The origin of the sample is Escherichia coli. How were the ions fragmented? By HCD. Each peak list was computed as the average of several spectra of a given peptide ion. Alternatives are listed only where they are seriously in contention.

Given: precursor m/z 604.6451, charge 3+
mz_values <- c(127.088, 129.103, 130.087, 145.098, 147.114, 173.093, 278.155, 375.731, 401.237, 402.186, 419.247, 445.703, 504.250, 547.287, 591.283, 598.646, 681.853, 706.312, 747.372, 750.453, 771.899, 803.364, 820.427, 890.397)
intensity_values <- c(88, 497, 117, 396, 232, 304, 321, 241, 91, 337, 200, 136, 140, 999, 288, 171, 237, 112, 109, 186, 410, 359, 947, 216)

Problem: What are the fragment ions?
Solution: y15^3 (547.29), y15^2 (820.43), y1-H2O (129.10), y14^2 (771.90), a2 (145.10), y7 (803.36), y7^2 (402.19), y2 (278.16), b2 (173.09), y5 (591.28), y1 (147.11), y8 (890.40), p-H2O^3 (598.65), y4 (504.25), y8^2 (445.70), y1-NH3 (130.09), y6 (706.31)

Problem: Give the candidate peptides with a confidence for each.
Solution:
1. ATPPKLEGKSPDSPEMK | 99%